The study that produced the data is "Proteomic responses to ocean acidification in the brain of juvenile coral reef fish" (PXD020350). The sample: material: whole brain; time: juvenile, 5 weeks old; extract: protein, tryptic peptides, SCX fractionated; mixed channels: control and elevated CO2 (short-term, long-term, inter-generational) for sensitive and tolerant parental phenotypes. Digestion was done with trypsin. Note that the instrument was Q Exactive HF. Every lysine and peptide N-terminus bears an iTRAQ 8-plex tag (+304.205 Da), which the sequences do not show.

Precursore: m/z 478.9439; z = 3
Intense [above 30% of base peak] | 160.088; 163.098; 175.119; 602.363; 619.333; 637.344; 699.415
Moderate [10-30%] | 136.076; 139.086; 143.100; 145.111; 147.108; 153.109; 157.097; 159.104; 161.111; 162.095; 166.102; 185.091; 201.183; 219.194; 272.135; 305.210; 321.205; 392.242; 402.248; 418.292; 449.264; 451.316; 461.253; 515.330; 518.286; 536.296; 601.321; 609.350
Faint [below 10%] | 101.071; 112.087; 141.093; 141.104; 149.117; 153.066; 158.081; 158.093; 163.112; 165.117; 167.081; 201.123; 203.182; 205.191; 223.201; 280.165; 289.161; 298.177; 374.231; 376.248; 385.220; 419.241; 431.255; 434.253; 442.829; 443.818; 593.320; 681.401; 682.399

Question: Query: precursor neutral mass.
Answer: (m/z − 1.00728) × 3 = 1433.810 Da.

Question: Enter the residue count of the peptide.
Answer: Peptide length = 11 residues.

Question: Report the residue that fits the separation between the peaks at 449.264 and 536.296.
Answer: Here the gap is 87.032, a match for serine (S) with its residue mass of 87.032.

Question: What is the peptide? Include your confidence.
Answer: SGSTVPSILNR - 0.99

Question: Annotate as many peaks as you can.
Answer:
ion	m/z
imm. R-NH3	112.087
internal PS-CO	157.097
y1-NH3	158.093
internal PS-H2O	167.081
y1	175.119
internal PS	185.091
internal TV	201.123
y2-NH3	272.135
internal TVP-H2O	280.165
y2	289.161
internal TVP	298.177
whole tag	305.210
y3-NH3	385.220
b1	392.242
y3	402.248
b2-H2O	431.255
b2	449.264
y4	515.330
b3-H2O	518.286
b3	536.296
y5	602.363
a4	609.350
b4-H2O	619.333
b4	637.344
y6-H2O	681.401
y6-NH3	682.399
y6	699.415

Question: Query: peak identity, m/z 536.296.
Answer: m/z 536.296 corresponds to b3, i.e. the first 3 residues (SGS), charge 1+.

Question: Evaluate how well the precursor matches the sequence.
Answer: Error -3.2 ppm vs. calculated m/z 478.9454.

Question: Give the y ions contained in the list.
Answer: y1, y2, y3, y4, y5 and y6.

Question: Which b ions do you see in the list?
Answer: b1, b2, b3 and b4.